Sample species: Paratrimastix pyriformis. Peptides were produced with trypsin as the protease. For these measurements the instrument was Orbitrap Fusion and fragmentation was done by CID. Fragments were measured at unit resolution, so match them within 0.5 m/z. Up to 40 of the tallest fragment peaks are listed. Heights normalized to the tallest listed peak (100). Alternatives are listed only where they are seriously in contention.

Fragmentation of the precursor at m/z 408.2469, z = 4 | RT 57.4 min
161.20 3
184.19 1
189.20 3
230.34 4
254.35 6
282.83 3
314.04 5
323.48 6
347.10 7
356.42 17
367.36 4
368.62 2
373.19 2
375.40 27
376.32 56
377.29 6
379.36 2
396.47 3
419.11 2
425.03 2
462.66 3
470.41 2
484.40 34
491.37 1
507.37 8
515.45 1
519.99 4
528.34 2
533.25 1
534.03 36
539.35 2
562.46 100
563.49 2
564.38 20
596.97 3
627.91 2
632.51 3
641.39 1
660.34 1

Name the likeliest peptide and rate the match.
(tmt)-HAYRPLVGMK(tmt)
Estimated confidence: very high, 99%

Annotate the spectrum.
b8^2 = 562.46; y1 = 376.32; b7^2 = 534.03; b6^2 = 484.40; b8^3 = 375.40; y3 = 564.38; b7^3 = 356.42; y2 = 507.37; y1 M+1 = 377.29; y2^2 = 254.35; b1 = 367.36; y3^2 = 282.83; y8^2 = 596.97; y9^2 = 632.51

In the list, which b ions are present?
b1, b6, b7 and b8.

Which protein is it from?
Signal peptidase complex subunit 2 (PAPYR_6265, A0ABQ8UFU5), residues 164 to 173.